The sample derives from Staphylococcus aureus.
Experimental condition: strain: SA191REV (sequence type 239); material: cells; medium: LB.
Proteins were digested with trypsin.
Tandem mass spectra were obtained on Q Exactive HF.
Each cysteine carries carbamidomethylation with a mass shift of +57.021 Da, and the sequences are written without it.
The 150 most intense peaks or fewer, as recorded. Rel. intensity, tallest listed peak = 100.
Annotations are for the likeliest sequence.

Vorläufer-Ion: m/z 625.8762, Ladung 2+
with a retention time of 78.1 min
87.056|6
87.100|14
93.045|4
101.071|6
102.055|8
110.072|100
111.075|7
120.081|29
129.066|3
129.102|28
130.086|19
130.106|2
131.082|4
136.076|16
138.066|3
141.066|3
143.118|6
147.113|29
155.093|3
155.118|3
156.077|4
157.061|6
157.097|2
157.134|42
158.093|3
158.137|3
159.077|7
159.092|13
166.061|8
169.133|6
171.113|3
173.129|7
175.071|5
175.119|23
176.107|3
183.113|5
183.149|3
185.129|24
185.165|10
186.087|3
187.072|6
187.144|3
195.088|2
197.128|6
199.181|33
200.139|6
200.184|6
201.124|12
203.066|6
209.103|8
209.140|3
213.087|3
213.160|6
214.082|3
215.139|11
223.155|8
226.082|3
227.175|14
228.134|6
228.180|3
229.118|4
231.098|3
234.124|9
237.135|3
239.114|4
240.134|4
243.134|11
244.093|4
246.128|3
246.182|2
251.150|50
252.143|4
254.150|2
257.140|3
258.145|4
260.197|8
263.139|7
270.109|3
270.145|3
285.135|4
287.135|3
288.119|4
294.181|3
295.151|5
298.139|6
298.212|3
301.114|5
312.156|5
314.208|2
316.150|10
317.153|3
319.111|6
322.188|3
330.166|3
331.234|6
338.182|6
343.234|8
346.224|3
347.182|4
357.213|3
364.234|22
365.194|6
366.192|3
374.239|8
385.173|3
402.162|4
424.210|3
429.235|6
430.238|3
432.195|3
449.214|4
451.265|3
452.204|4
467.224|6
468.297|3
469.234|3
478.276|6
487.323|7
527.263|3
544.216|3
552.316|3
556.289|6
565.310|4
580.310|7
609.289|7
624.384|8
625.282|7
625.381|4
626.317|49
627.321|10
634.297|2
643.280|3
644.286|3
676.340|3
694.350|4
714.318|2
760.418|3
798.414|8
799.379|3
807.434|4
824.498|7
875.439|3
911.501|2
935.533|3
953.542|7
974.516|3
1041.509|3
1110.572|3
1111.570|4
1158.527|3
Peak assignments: N immonium 87.056; E immonium 102.055; H immonium 110.072; H immonium isotope 111.075; y1-H2O+ 129.102; y1-NH3+ 130.086; y1-H2O+ isotope 130.106; y1+ 147.113; a2+ 157.134; a2+ isotope 158.137; b2+ 185.129; y2+ 260.197; b3+ 298.212; int(IES-H2O) 312.156; int(IES) 330.166; int(SIH) 338.182; y3-NH3+ 357.213; int(IHL) 364.234; int(HLN) 365.194; y3+ 374.239; int(SIHL) 451.265; int(ESIH) 467.224; int(IHLN) 478.276; y4+ 487.323; y7+ 824.498; y8-H2O+ 935.533; y8+ 953.542
Match: ALIESIHLNIK
Estimated confidence: 0.99
Other candidates: none close
PTMs: none
Formula: C57H99N15O16
Error: -1.3 ppm
Intensity explained: 33%
Backbone bonds with an ion: 7 of 10
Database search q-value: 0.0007
Precursor neutral mass: 1249.738 Da
Residues the ladder does not order: A1-L2, S5-H7